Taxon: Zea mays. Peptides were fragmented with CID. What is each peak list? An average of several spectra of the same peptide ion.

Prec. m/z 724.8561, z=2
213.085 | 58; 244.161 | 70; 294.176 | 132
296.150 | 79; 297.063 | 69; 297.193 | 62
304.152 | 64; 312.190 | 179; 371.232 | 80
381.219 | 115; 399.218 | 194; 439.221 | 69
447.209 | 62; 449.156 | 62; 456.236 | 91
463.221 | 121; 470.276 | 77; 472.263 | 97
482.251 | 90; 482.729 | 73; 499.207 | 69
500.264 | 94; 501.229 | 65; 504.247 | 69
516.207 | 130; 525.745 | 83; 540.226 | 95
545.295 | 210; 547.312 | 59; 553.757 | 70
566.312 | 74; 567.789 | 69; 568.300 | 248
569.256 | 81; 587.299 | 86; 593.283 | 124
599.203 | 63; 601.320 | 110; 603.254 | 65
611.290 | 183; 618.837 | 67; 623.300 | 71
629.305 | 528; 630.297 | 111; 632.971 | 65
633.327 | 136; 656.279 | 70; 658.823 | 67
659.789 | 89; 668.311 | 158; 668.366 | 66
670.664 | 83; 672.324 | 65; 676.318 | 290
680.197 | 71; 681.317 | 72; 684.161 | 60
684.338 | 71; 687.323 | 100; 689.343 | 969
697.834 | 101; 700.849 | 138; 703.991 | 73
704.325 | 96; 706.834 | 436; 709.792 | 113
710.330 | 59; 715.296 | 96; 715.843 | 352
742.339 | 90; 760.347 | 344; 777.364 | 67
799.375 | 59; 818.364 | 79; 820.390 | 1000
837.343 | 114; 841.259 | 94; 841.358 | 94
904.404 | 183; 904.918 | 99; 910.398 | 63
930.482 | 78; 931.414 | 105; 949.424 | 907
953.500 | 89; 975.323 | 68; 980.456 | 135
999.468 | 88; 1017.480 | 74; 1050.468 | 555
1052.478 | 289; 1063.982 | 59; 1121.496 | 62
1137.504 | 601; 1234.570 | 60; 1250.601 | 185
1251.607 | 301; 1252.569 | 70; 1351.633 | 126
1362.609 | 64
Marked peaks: 304.152 is y2; 545.295 is y4; 689.343 is y6; 820.390 is y7; 949.424 is y8; 1050.468 is y9; 525.745 is y9^2; 1137.504 is y10; 569.256 is y10^2; 1250.601 is y11; 1351.633 is y12; 676.318 is y12^2; 312.190 is b3; 399.218 is b4; 500.264 is b5; 629.305 is b6; 760.347 is b7; 904.404 is b9; 1017.480 is b10; 672.324 is y6-NH3; 931.414 is y8-H2O; 294.176 is b3-H2O; 482.251 is b5-H2O; 611.290 is b6-H2O; 742.339 is b7-H2O; 999.468 is b10-H2O; 472.263 is a5; 715.843 is p-H2O^2
Peptide call: PTLSTEMGSLQER (0.99)
Molecular formula: C59H101N17O23S; Calculated mass: 1447.6977 Da; Intensity explained: 53%; Source protein: ATP synthase subunit beta, chloroplastic (atpB, P00827); Taxon: Zea mays